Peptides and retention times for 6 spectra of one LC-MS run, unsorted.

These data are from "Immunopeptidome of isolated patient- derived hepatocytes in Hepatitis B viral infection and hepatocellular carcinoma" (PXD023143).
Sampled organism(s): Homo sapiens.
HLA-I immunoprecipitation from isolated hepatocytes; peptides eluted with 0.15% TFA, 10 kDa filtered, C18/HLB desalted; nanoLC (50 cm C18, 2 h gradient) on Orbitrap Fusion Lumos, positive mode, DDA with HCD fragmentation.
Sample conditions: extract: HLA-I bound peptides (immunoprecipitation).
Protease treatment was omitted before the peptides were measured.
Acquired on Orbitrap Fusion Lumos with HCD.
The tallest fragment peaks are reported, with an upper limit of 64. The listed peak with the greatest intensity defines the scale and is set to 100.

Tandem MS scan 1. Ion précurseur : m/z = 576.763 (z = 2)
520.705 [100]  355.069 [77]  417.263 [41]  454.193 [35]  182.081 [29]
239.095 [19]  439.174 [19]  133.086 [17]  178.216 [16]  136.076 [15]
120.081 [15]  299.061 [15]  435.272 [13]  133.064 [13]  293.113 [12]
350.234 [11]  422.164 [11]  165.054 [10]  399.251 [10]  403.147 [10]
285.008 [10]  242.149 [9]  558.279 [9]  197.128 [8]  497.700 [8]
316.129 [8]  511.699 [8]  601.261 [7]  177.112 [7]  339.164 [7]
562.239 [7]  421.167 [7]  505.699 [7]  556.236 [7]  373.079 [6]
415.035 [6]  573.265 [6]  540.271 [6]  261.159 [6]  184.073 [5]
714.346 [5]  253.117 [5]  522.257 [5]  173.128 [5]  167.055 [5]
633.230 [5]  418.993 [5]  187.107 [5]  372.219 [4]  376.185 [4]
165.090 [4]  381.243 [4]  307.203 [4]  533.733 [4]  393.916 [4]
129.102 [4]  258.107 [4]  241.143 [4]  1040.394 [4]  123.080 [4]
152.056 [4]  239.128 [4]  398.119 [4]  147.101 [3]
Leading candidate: (pyro)-QLNDFLQEY
Chance of being right: 99%
Next best: none
Peak labels:
520.705 [100] [?]  355.069 [77] [?]  417.263 [41] [?]  454.193 [35] [b4]  182.081 [29] [y1]
239.095 [19] [?]  439.174 [19] [?]  133.086 [17] [?]  178.216 [16] [?]  136.076 [15] [immonium Y]
120.081 [15] [immonium F]  299.061 [15] [?]  435.272 [13] [?]  133.064 [13] [?]  293.113 [12] [y2-H2O]
350.234 [11] [?]  422.164 [11] [?]  165.054 [10] [?]  399.251 [10] [?]  403.147 [10] [?]
285.008 [10] [?]  242.149 [9] [?]  558.279 [9] [?]  197.128 [8] [a2]  497.700 [8] [?]
316.129 [8] [?]  511.699 [8] [?]  601.261 [7] [b5]  177.112 [7] [?]  339.164 [7] [b3]
562.239 [7] [?]  421.167 [7] [y3-H2O]  505.699 [7] [?]  556.236 [7] [?]  373.079 [6] [?]
415.035 [6] [?]  573.265 [6] [a5]  540.271 [6] [?]  261.159 [6] [?]  184.073 [5] [?]
714.346 [5] [b6]  253.117 [5] [?]  522.257 [5] [?]  173.128 [5] [?]  167.055 [5] [?]
633.230 [5] [?]  418.993 [5] [?]  187.107 [5] [?]  372.219 [4] [?]  376.185 [4] [int(DFL)]
165.090 [4] [?]  381.243 [4] [?]  307.203 [4] [?]  533.733 [4] [?]  393.916 [4] [?]
129.102 [4] [?]  258.107 [4] [?]  241.143 [4] [?]  1040.394 [4] [?]  123.080 [4] [?]
152.056 [4] [?]  239.128 [4] [?]  398.119 [4] [?]  147.101 [3] [?]
Recorded at 104.6 min

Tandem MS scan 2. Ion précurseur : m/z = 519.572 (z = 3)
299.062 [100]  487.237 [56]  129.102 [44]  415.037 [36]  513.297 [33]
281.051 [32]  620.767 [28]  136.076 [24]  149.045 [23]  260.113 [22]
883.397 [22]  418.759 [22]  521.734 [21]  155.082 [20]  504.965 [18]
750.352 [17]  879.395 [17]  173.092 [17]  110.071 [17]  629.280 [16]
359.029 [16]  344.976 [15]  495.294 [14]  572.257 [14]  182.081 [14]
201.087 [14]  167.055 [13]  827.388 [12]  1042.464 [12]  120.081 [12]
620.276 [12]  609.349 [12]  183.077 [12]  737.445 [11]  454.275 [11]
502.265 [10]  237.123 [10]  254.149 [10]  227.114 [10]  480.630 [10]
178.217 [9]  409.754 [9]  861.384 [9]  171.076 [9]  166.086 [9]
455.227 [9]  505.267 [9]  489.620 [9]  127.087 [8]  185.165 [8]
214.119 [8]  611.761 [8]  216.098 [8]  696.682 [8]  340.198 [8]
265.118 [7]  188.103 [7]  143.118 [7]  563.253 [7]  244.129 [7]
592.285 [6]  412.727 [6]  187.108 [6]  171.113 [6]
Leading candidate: EAVNTYEGTHDIHA
Chance of being right: 99%
Next best: none
Peak labels:
299.062 [100] [?]  487.237 [56] [?]  129.102 [44] [?]  415.037 [36] [?]  513.297 [33] [?]
281.051 [32] [?]  620.767 [28] [y11-NH3 2+]  136.076 [24] [immonium Y]  149.045 [23] [?]  260.113 [22] [?]
883.397 [22] [?]  418.759 [22] [?]  521.734 [21] [y9 2+]  155.082 [20] [?]  504.965 [18] [?]
750.352 [17] [y7]  879.395 [17] [y8]  173.092 [17] [a2]  110.071 [17] [immonium H]  629.280 [16] [y11 2+]
359.029 [16] [?]  344.976 [15] [?]  495.294 [14] [?]  572.257 [14] [y10 2+]  182.081 [14] [?]
201.087 [14] [b2]  167.055 [13] [?]  827.388 [12] [?]  1042.464 [12] [y9]  120.081 [12] [?]
620.276 [12] [y11-H2O 2+]  609.349 [12] [?]  183.077 [12] [b2-H2O]  737.445 [11] [?]  454.275 [11] [?]
502.265 [10] [?]  237.123 [10] [?]  254.149 [10] [?]  227.114 [10] [y2]  480.630 [10] [?]
178.217 [9] [?]  409.754 [9] [?]  861.384 [9] [y8-H2O]  171.076 [9] [?]  166.086 [9] [?]
455.227 [9] [y4]  505.267 [9] [?]  489.620 [9] [?]  127.087 [8] [?]  185.165 [8] [?]
214.119 [8] [?]  611.761 [8] [?]  216.098 [8] [?]  696.682 [8] [?]  340.198 [8] [y3]
265.118 [7] [?]  188.103 [7] [?]  143.118 [7] [?]  563.253 [7] [y10-H2O 2+]  244.129 [7] [?]
592.285 [6] [y5]  412.727 [6] [?]  187.108 [6] [?]  171.113 [6] [?]
Recorded at 42.5 min

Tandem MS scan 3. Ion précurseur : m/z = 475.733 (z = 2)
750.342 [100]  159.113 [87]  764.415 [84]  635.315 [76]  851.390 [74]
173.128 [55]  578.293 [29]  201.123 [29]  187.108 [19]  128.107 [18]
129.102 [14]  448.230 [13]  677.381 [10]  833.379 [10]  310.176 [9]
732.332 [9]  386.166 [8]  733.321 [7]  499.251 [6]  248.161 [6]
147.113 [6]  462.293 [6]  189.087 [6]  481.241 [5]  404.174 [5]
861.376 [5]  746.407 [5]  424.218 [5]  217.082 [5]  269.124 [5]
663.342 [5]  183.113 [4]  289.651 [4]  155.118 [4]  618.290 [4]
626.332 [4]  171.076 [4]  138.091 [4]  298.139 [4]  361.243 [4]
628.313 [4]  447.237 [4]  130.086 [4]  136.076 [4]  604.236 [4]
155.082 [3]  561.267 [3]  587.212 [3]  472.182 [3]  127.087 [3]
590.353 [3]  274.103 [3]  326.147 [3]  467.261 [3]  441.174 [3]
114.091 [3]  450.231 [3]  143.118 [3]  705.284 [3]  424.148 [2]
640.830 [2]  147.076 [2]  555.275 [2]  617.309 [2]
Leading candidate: VTDGPGNYK
Chance of being right: 99%
Next best: none
Peak labels:
750.342 [100] [y7]  159.113 [87] [?]  764.415 [84] [?]  635.315 [76] [y6]  851.390 [74] [y8]
173.128 [55] [a2]  578.293 [29] [y5]  201.123 [29] [b2]  187.108 [19] [?]  128.107 [18] [?]
129.102 [14] [y1-H2O]  448.230 [13] [?]  677.381 [10] [?]  833.379 [10] [y8-H2O]  310.176 [9] [y2]
732.332 [9] [y7-H2O]  386.166 [8] [?]  733.321 [7] [y7-NH3]  499.251 [6] [?]  248.161 [6] [?]
147.113 [6] [y1]  462.293 [6] [?]  189.087 [6] [int(TD-CO)]  481.241 [5] [y4]  404.174 [5] [?]
861.376 [5] [?]  746.407 [5] [?]  424.218 [5] [y3]  217.082 [5] [int(TD)]  269.124 [5] [int(PGN)]
663.342 [5] [?]  183.113 [4] [b2-H2O]  289.651 [4] [y5 2+]  155.118 [4] [?]  618.290 [4] [y6-NH3]
626.332 [4] [?]  171.076 [4] [?]  138.091 [4] [?]  298.139 [4] [b3-H2O]  361.243 [4] [?]
628.313 [4] [?]  447.237 [4] [?]  130.086 [4] [y1-NH3]  136.076 [4] [immonium Y]  604.236 [4] [?]
155.082 [3] [int(GP)]  561.267 [3] [y5-NH3]  587.212 [3] [?]  472.182 [3] [?]  127.087 [3] [int(GP-CO)]
590.353 [3] [?]  274.103 [3] [int(TDG)]  326.147 [3] [int(GPGN)]  467.261 [3] [?]  441.174 [3] [?]
114.091 [3] [?]  450.231 [3] [?]  143.118 [3] [?]  705.284 [3] [?]  424.148 [2] [?]
640.830 [2] [?]  147.076 [2] [?]  555.275 [2] [?]  617.309 [2] [?]
Recorded at 28.9 min

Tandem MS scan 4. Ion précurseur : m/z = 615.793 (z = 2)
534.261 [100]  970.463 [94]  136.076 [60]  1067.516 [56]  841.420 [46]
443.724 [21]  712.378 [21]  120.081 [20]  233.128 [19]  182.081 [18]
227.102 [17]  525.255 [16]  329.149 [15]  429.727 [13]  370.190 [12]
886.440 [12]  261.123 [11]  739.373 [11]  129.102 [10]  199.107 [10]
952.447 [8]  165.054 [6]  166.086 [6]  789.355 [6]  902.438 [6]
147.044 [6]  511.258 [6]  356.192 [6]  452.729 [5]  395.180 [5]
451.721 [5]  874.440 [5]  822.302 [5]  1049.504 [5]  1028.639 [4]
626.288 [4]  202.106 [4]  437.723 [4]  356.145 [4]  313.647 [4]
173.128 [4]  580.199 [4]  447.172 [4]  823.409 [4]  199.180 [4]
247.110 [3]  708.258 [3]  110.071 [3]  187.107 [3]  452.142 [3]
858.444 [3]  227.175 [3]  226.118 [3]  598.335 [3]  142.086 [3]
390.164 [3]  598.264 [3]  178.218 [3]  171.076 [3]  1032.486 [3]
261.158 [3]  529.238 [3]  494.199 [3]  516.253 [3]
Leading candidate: YPEENRIFY
Chance of being right: 99%
Next best: none
Peak labels:
534.261 [100] [y8 2+]  970.463 [94] [y7]  136.076 [60] [immonium Y]  1067.516 [56] [y8]  841.420 [46] [y6]
443.724 [21] [?]  712.378 [21] [y5]  120.081 [20] [immonium F]  233.128 [19] [a2]  182.081 [18] [y1]
227.102 [17] [int(PE)]  525.255 [16] [b8 2+]  329.149 [15] [y2]  429.727 [13] [?]  370.190 [12] [?]
886.440 [12] [?]  261.123 [11] [b2]  739.373 [11] [int(PEENRI)]  129.102 [10] [?]  199.107 [10] [int(PE-CO)]
952.447 [8] [y7-H2O]  165.054 [6] [?]  166.086 [6] [?]  789.355 [6] [b6]  902.438 [6] [b7]
147.044 [6] [?]  511.258 [6] [?]  356.192 [6] [?]  452.729 [5] [?]  395.180 [5] [b6 2+]
451.721 [5] [b7 2+]  874.440 [5] [a7]  822.302 [5] [?]  1049.504 [5] [b8]  1028.639 [4] [?]
626.288 [4] [int(PEENR)]  202.106 [4] [?]  437.723 [4] [?]  356.145 [4] [int(PEE)]  313.647 [4] [?]
173.128 [4] [?]  580.199 [4] [?]  447.172 [4] [?]  823.409 [4] [y6-H2O]  199.180 [4] [?]
247.110 [3] [?]  708.258 [3] [?]  110.071 [3] [?]  187.107 [3] [?]  452.142 [3] [?]
858.444 [3] [?]  227.175 [3] [?]  226.118 [3] [?]  598.335 [3] [y4]  142.086 [3] [?]
390.164 [3] [b3]  598.264 [3] [?]  178.218 [3] [?]  171.076 [3] [?]  1032.486 [3] [b8-NH3]
261.158 [3] [int(IF)]  529.238 [3] [int(EENR)]  494.199 [3] [?]  516.253 [3] [b8-H2O 2+]
Recorded at 64.8 min

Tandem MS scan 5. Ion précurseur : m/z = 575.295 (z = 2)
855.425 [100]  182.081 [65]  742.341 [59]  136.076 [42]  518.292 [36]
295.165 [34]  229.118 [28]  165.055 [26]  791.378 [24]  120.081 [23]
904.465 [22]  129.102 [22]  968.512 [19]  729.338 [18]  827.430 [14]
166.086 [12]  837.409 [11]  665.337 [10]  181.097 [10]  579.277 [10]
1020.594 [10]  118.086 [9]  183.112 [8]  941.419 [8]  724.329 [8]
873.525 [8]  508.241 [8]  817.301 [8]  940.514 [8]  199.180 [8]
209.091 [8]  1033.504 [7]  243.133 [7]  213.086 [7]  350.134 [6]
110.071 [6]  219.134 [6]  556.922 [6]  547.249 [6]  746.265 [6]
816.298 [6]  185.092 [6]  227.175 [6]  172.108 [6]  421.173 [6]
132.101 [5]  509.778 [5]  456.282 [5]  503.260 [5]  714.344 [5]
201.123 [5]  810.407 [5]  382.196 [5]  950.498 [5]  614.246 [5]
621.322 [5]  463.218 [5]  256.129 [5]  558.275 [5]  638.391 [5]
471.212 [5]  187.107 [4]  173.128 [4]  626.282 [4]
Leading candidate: KTYDAYILY
Chance of being right: 99%
Next best: none
Peak labels:
855.425 [100] [b7]  182.081 [65] [y1]  742.341 [59] [b6]  136.076 [42] [immonium Y]  518.292 [36] [?]
295.165 [34] [y2]  229.118 [28] [?]  165.055 [26] [?]  791.378 [24] [?]  120.081 [23] [?]
904.465 [22] [?]  129.102 [22] [?]  968.512 [19] [b8]  729.338 [18] [?]  827.430 [14] [a7]
166.086 [12] [?]  837.409 [11] [b7-H2O]  665.337 [10] [?]  181.097 [10] [?]  579.277 [10] [b5]
1020.594 [10] [?]  118.086 [9] [?]  183.112 [8] [?]  941.419 [8] [?]  724.329 [8] [b6-H2O]
873.525 [8] [?]  508.241 [8] [b4]  817.301 [8] [?]  940.514 [8] [a8]  199.180 [8] [int(IL-CO)]
209.091 [8] [?]  1033.504 [7] [?]  243.133 [7] [?]  213.086 [7] [?]  350.134 [6] [int(YDA)]
110.071 [6] [?]  219.134 [6] [?]  556.922 [6] [?]  547.249 [6] [?]  746.265 [6] [?]
816.298 [6] [?]  185.092 [6] [?]  227.175 [6] [int(IL)]  172.108 [6] [?]  421.173 [6] [?]
132.101 [5] [?]  509.778 [5] [?]  456.282 [5] [?]  503.260 [5] [?]  714.344 [5] [a6]
201.123 [5] [?]  810.407 [5] [?]  382.196 [5] [?]  950.498 [5] [b8-H2O]  614.246 [5] [?]
621.322 [5] [?]  463.218 [5] [int(DAYI)]  256.129 [5] [?]  558.275 [5] [?]  638.391 [5] [?]
471.212 [5] [?]  187.107 [4] [?]  173.128 [4] [?]  626.282 [4] [?]
Recorded at 70.7 min

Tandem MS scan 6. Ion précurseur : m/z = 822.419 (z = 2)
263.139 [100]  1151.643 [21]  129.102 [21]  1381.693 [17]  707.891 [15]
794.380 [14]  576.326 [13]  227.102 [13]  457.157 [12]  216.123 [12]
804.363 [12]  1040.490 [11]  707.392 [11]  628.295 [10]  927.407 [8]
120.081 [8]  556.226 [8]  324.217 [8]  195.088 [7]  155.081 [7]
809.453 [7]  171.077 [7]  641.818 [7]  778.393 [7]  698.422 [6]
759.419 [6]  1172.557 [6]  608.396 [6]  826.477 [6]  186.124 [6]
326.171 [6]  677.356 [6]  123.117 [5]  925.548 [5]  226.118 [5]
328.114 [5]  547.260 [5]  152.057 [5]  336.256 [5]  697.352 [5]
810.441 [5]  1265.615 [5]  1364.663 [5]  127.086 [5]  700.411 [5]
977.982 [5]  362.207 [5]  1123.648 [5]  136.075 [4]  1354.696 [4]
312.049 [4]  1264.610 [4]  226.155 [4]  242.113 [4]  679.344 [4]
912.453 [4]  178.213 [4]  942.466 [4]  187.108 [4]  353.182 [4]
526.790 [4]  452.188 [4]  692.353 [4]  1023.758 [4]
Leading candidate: DDPEVQKDIKNVPF
Chance of being right: 99%
Next best: none
Peak labels:
263.139 [100] [y2]  1151.643 [21] [?]  129.102 [21] [?]  1381.693 [17] [b12]  707.891 [15] [y12 2+ isotope]
794.380 [14] [?]  576.326 [13] [?]  227.102 [13] [int(PE)]  457.157 [12] [b4]  216.123 [12] [?]
804.363 [12] [?]  1040.490 [11] [b9]  707.392 [11] [y12 2+]  628.295 [10] [?]  927.407 [8] [b8]
120.081 [8] [immonium F]  556.226 [8] [b5]  324.217 [8] [?]  195.088 [7] [?]  155.081 [7] [?]
809.453 [7] [?]  171.077 [7] [?]  641.818 [7] [b11 2+]  778.393 [7] [?]  698.422 [6] [?]
759.419 [6] [?]  1172.557 [6] [?]  608.396 [6] [?]  826.477 [6] [?]  186.124 [6] [?]
326.171 [6] [int(PEV)]  677.356 [6] [?]  123.117 [5] [?]  925.548 [5] [?]  226.118 [5] [?]
328.114 [5] [b3]  547.260 [5] [?]  152.057 [5] [?]  336.256 [5] [?]  697.352 [5] [int(PEVQKD)]
810.441 [5] [?]  1265.615 [5] [b11-H2O isotope]  1364.663 [5] [b12-NH3]  127.086 [5] [?]  700.411 [5] [?]
977.982 [5] [?]  362.207 [5] [y3]  1123.648 [5] [?]  136.075 [4] [?]  1354.696 [4] [?]
312.049 [4] [?]  1264.610 [4] [b11-H2O]  226.155 [4] [?]  242.113 [4] [?]  679.344 [4] [?]
912.453 [4] [?]  178.213 [4] [?]  942.466 [4] [?]  187.108 [4] [?]  353.182 [4] [?]
526.790 [4] [?]  452.188 [4] [?]  692.353 [4] [?]  1023.758 [4] [?]
Recorded at 63.9 min